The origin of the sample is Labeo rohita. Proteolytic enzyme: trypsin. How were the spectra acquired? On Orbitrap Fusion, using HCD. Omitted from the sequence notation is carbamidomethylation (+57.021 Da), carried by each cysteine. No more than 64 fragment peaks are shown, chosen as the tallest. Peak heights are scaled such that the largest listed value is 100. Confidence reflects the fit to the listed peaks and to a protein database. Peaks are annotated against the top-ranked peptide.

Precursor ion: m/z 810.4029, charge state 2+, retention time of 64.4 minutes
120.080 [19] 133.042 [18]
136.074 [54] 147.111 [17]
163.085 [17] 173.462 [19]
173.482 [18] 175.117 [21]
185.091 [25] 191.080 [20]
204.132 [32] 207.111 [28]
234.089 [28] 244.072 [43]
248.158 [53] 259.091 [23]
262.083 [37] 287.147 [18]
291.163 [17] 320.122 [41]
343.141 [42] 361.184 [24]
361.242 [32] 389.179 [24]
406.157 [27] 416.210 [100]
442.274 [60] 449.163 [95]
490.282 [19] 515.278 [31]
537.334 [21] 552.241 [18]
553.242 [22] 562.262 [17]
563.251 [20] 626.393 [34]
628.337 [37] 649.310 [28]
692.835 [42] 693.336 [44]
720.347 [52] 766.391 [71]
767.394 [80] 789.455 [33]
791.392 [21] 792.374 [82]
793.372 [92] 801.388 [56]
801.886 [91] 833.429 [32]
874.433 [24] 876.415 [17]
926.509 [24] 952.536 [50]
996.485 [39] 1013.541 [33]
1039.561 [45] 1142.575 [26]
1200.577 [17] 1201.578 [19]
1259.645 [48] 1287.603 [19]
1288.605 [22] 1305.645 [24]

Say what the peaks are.
147.11 (y1+), 204.13 (y2+), 416.21 (y4+), 515.28 (y5+), 952.54 (y9+), 1039.56 (y10+), 1259.65 (y12+), 262.08 (b2+), 244.07 (b2-H2O+), 343.14 (b3-H2O+), 133.04 (a1+), 234.09 (a2+), 801.39 (precursor-H2O++), 801.89 (precursor-NH3++), 537.33 (int(PVLQV)), 136.07 (Imm-Y)

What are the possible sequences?
CTVGYSPVLQVPDGK (confidence 90%)
Probably mixed in: YAPSGFYIASGDVSGK, 2+, precursor 809.89. Ions: 291.16 (y3+), 649.31 (y7+), 720.35 (y8+), 833.43 (y9+), 996.49 (y10+), 1200.58 (y12+), 1287.60 (y13+)